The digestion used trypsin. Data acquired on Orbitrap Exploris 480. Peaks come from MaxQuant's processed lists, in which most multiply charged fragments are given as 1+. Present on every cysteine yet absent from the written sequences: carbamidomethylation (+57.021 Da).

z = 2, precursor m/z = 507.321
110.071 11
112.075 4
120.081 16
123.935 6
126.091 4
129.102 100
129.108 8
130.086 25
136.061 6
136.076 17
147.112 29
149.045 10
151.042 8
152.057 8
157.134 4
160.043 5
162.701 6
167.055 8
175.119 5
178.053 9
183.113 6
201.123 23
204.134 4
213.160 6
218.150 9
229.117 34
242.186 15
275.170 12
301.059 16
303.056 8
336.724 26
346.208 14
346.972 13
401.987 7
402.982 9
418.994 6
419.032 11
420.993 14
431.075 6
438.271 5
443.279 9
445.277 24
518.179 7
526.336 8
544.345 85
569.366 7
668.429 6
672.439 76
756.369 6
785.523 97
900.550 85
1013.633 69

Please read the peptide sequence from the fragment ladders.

Neutral mass 1012.627 Da (precursor m/z 507.321, 2+).

y ladder from the C-terminus, baseline water + proton = 19.018:
y1 147.112: +128.094 = K
y2 218.150: +71.038 = A
y3 275.170: +57.020 = G
y4 346.208: +71.038 = A
y5 445.277: +99.069 = V
y6 544.345: +99.068 = V
y7 672.439: +128.094 = K
y8 785.523: +113.084 = L/I
y9 900.550: +115.027 = D
Taking the last y ion from MH+ leaves 113.08 = L/I

b series, read from the N-terminus, starting from a proton (1.007):
b2 229.117: +228.110 = tentatively D + L/I, or E + V, or M + P, order unknown
b 569.366: +340.249 = a gap (residues unknown)
b 668.429: +99.063 = V

Spectrum assigned to IDIKVVAGAK (calc. 1012.628 Da). The masses do not tell L from I, so that choice is not read from the ladders.

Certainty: 0.99
What each peak is: 147.112 [y1] | 218.150 [y2] | 275.170 [y3] | 346.208 [y4] | 445.277 [y5] | 544.345 [y6] | 672.439 [y7] | 336.724 [y7 2+] | 785.523 [y8] | 900.550 [y9] | 229.117 [b2] | 569.366 [b5] | 668.429 [b6] | 129.102 [y1-H2O] | 130.086 [y1-NH3] | 201.123 [a2] | 1013.633 [precursor] | 242.186 [int(IK)]